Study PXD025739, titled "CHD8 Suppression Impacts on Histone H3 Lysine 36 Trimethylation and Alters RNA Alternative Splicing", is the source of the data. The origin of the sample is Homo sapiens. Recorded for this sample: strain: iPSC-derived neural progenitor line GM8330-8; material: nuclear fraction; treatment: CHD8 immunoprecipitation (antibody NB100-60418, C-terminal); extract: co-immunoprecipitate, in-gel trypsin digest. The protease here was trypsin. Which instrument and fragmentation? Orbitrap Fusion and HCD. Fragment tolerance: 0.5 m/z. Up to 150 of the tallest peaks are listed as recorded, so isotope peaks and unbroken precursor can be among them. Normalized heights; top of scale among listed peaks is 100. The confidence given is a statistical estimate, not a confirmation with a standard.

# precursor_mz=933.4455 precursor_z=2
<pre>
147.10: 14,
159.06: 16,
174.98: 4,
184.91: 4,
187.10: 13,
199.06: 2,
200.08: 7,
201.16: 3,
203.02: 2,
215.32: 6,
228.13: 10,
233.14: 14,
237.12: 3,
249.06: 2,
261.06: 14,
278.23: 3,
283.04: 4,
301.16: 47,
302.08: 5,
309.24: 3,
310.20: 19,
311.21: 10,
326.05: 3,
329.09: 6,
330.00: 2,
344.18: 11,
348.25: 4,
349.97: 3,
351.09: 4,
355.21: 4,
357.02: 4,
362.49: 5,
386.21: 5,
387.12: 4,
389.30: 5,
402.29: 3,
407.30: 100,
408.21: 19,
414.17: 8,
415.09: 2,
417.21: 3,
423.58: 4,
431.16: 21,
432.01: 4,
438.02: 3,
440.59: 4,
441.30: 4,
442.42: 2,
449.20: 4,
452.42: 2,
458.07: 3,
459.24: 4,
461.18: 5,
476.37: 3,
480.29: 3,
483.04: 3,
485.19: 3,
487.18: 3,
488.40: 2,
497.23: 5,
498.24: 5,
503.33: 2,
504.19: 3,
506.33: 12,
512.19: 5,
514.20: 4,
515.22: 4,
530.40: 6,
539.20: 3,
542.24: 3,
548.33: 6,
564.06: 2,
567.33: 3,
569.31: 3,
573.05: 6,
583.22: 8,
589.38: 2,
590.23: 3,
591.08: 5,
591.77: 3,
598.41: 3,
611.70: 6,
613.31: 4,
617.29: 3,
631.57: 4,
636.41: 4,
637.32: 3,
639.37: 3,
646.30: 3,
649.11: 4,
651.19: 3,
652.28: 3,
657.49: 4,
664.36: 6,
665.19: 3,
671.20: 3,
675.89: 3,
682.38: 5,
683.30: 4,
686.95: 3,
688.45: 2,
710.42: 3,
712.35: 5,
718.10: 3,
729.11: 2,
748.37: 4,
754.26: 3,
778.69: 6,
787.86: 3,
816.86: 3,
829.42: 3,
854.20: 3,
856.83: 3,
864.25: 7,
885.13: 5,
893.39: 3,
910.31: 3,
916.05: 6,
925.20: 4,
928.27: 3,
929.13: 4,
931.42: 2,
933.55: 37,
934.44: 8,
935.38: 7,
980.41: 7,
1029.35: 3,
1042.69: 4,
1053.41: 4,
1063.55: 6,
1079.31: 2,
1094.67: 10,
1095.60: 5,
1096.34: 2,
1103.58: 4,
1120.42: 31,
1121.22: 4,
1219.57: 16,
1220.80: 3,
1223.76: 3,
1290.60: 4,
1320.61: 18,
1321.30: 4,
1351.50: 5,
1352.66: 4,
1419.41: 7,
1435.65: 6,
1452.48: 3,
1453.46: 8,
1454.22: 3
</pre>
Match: SVNLTEQNSNN[Deamidated]SAVPYK
ID confidence: 65%
Lower-ranked matches: SVNLTEQNSN[Deamidated]NSAVPYK (35%)
Taxon: Homo sapiens | Precursor neutral mass: 1864.876 Da
Peaks accounted for (best match): y3 at 407.30, b3 at 301.16, y2 at 310.20, y3 isotope at 408.21, a2 at 159.06, y1 at 147.10, b2 at 187.10, y4 at 506.33, y10 at 1094.67, b4 at 414.17, y9 at 980.41, y13-NH3 at 1435.65, y6 at 664.36, b5-H2O at 497.23, y10 isotope at 1095.60, a4 at 386.21, y8 at 893.39, y6 isotope at 665.19, b4 isotope at 415.09